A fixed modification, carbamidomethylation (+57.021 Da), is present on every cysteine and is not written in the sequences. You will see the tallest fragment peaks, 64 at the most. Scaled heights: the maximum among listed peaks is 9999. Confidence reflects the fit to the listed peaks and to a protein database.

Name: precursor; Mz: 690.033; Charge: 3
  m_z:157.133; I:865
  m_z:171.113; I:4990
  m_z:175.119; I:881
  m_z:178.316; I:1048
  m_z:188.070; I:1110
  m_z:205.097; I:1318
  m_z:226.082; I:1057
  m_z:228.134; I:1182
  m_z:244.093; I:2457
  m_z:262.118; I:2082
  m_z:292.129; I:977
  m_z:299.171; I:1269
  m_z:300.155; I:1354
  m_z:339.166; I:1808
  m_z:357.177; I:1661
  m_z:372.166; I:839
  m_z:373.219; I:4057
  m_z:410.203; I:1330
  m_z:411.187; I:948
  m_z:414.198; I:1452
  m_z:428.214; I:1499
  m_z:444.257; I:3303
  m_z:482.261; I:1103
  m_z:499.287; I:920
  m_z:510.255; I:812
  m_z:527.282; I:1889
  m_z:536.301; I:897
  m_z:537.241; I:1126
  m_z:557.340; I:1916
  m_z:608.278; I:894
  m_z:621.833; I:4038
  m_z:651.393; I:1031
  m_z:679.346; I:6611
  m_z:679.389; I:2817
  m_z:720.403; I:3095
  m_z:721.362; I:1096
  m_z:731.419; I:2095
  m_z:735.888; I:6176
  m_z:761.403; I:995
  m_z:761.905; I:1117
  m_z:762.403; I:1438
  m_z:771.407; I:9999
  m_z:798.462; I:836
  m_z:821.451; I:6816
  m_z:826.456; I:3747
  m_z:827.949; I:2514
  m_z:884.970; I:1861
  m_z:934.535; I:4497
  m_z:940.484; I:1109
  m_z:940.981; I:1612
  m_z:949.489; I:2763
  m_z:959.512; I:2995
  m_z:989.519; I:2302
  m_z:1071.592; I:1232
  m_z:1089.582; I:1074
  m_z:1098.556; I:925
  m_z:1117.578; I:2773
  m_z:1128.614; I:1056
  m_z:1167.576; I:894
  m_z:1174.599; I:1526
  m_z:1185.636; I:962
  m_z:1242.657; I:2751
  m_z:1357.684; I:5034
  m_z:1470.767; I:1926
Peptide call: AVENLALDGGGHLTYLAPTR
Estimated probability: 0.50
Could also be: AVENLAIDGGGHLTYLAPTR (confidence 0.50)
I/L variants: identical fragment masses.
Precursor neutral mass: 2067.077 Da
Peaks accounted for under the best match: 171.113: b2; 175.119: y1; 226.082: internal EN-H2O; 228.134: internal NL; 244.093: internal EN; 299.171: internal NLA; 300.155: b3; 339.166: internal ENL-H2O; 357.177: internal ENL; 373.219: y3; 414.198: b4; 428.214: internal ENLA; 444.257: y4; 499.287: a5; 510.255: b5-NH3; 527.282: b5; 536.301: y9^2; 557.340: y5; 621.833: y12^2; 679.346: y13^2; 720.403: y6; 735.888: y14^2; 762.403: y15-H2O^2; 771.407: y15^2; 821.451: y7; 827.949: y16^2; 884.970: y17^2; 934.535: y8; 940.981: y18-NH3^2; 949.489: y18^2; 1071.592: y9; 1128.614: y10; 1185.636: y11; 1242.657: y12; 1357.684: y13; 1470.767: y14

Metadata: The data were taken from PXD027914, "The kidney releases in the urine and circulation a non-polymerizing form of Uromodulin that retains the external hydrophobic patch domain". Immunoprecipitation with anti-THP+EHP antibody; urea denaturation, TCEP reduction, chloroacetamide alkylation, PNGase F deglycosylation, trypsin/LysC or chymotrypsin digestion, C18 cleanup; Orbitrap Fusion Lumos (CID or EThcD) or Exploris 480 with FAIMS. Sample conditions: organism: Homo sapiens; method: Orbitrap Fusion Lumos, trypsin digest, EThcD. Proteolytic enzyme: trypsin. Tandem mass spectra were obtained by HCD.